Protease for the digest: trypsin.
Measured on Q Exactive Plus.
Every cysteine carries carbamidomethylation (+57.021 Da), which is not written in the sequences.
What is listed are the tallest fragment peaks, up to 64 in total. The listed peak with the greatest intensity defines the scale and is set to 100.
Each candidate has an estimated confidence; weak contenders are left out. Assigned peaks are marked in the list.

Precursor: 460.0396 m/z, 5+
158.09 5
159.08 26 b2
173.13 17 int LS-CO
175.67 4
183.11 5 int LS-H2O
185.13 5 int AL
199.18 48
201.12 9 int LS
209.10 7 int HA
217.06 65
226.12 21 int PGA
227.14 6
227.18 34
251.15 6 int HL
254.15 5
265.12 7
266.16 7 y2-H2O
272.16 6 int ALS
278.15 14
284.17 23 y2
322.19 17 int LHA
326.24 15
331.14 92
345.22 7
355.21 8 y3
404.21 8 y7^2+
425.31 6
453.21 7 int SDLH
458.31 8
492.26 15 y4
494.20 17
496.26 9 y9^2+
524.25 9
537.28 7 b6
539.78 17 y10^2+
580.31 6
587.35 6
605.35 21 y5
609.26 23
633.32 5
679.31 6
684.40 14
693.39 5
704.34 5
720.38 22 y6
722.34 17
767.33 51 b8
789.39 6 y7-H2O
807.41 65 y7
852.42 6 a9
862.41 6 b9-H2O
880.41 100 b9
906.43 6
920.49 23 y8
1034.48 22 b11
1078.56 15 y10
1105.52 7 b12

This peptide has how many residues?
Number of residues: 23.

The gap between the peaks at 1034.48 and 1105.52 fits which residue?
The match is alanine (A): gap 71.04, residue mass 71.04.

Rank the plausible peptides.
SAAGHLDDLPGALSALSDLHAHK
Match confidence: almost certain, 99%
Other candidates: n/a

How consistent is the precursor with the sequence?
+0.4 ppm, based on a calculated m/z of 460.0394.

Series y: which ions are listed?
y2, y3, y4, y5, y6, y7, y8, y9 and y10.